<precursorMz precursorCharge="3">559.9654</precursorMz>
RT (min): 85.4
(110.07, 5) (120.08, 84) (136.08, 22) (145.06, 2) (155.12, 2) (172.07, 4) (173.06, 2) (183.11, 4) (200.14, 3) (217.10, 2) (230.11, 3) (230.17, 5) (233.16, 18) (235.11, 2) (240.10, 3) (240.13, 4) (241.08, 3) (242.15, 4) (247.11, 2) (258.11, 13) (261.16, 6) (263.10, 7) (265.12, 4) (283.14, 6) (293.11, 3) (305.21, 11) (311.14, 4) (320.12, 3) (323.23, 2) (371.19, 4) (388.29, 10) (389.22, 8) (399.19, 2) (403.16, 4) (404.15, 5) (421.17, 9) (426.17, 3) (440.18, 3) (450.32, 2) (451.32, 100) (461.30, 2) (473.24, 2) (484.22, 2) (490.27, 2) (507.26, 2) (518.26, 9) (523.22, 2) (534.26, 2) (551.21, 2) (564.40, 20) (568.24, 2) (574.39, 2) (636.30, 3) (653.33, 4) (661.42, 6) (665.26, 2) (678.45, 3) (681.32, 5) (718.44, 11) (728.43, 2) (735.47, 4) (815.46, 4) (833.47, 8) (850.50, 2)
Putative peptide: FLQEYFDGNLK[TMTpro]
Chance of being right: 99%
Mass error: +0.5 ppm
Bond coverage: 9 of 10
Protein's organism: Rattus norvegicus
Order not shown by the fragments: F1-L2
Fragment matches:
(110.07, 5)(unassigned) (120.08, 84)(imm F) (136.08, 22)(imm Y) (145.06, 2)(internal DG-CO) (155.12, 2)(unassigned) (172.07, 4)(internal GN) (173.06, 2)(internal DG) (183.11, 4)(unassigned) (200.14, 3)(unassigned) (217.10, 2)(unassigned) (230.11, 3)(internal QE-CO) (230.17, 5)(unassigned) (233.16, 18)(a2) (235.11, 2)(internal FD-CO) (240.10, 3)(internal QE-H2O) (240.13, 4)(unassigned) (241.08, 3)(unassigned) (242.15, 4)(internal LQ) (247.11, 2)(unassigned) (258.11, 13)(internal QE) (261.16, 6)(b2) (263.10, 7)(internal FD) (265.12, 4)(internal EY-CO) (283.14, 6)(internal YF-CO) (293.11, 3)(internal EY) (305.21, 11)(intact tag) (311.14, 4)(internal YF) (320.12, 3)(internal FDG) (323.23, 2)(unassigned) (371.19, 4)(internal LQE) (388.29, 10)(unassigned) (389.22, 8)(b3) (399.19, 2)(unassigned) (403.16, 4)(internal QEY-H2O) (404.15, 5)(unassigned) (421.17, 9)(internal QEY) (426.17, 3)(internal YFD) (440.18, 3)(internal EYF) (450.32, 2)(unassigned) (451.32, 100)(y1) (461.30, 2)(unassigned) (473.24, 2)(unassigned) (484.22, 2)(unassigned) (490.27, 2)(a4) (507.26, 2)(unassigned) (518.26, 9)(b4) (523.22, 2)(unassigned) (534.26, 2)(internal LQEY) (551.21, 2)(unassigned) (564.40, 20)(y2) (568.24, 2)(internal QEYF) (574.39, 2)(unassigned) (636.30, 3)(unassigned) (653.33, 4)(a5) (661.42, 6)(y3-NH3) (665.26, 2)(unassigned) (678.45, 3)(y3) (681.32, 5)(b5) (718.44, 11)(y4-NH3) (728.43, 2)(unassigned) (735.47, 4)(y4) (815.46, 4)(unassigned) (833.47, 8)(y5-NH3) (850.50, 2)(y5)

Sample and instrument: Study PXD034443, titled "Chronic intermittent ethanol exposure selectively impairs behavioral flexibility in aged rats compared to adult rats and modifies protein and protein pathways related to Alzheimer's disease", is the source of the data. The origin of the sample is Rattus norvegicus. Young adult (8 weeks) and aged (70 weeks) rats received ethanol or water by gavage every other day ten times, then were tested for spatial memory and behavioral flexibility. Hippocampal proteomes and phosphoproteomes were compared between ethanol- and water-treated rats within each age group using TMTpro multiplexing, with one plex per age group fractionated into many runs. The sample: material: hippocampus; time: young adult (8 weeks old at start); tmt mix: ethanol gavage and water gavage rats; fraction: 3. The protease here was trypsin. The spectra were recorded on Q Exactive HF.